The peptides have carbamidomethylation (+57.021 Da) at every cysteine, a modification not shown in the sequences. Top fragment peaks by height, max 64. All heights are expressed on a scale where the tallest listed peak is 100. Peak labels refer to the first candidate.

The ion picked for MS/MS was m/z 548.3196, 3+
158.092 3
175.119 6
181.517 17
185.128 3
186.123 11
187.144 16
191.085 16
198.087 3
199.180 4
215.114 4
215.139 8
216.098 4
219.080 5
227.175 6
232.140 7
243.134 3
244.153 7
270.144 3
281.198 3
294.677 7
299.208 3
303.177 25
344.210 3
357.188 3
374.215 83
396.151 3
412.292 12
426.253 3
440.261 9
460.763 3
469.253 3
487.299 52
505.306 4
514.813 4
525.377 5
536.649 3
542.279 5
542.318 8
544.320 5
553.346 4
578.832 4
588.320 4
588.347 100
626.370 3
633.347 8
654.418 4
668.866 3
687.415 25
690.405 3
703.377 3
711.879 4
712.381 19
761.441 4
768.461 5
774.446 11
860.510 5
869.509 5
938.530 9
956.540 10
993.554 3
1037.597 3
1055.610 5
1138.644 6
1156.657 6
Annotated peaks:
- 175.119: y1 +R
- 232.140: y2 +G
- 303.177: y3 +A
- 374.215: y4 +A
- 487.299: y5 +I
- 244.153: y5++
- 588.347: y6 +T
- 294.677: y6++
- 687.415: y7 +V
- 344.210: y7++
- 774.446: y8 +S
- 186.123: b2 +GK
- 299.208: b3 +L
- 412.292: b4 +L
- 525.377: b5 +L
- 654.418: b6 +E
- 768.461: b7 +N
- 869.509: b8 +T
- 956.540: b9 +S
- 1055.610: b10 +V
- 1156.657: b11 +T
- 578.832: b11++
- 158.092: y1-NH3
- 215.114: y2-NH3
- 357.188: y4-NH3
- 281.198: b3-H2O
- 426.253: b8-H2O++
- 938.530: b9-H2O
- 1037.597: b10-H2O
- 1138.644: b11-H2O
- 626.370: b12-H2O++
- 542.318: prec-H2O+++
- 185.128: int IA
- 187.144: int TI-CO
- 198.087: int NT-H2O
- 199.180: int LL-CO
- 215.139: int TI
- 216.098: int NT
- 227.175: int LL
- 243.134: int LE
Best match: GKLLLENTSVTIAAGR
Posterior probability: 99%
Runners-up: nothing close
Modifications: none | Molecular formula: C71H127N21O23 | Calculated mass: 1641.9414 Da | Intensity explained: 78% | Backbone bonds with an ion: 14 of 15 | Protein's organism: Chlamydomonas reinhardtii
Likely co-fragmented peptide: SMSATATMVAHLPAPR, 3+, precursor 547.61. Ions: b2 219.080, y4 440.261, y5 553.346, y6 690.405, y7 761.441, y8 860.510

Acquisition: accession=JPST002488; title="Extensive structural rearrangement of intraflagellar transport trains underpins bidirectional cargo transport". Sampled organism(s): Chlamydomonas reinhardtii. Proteolysis: trypsin. Spectra from Orbitrap Eclipse.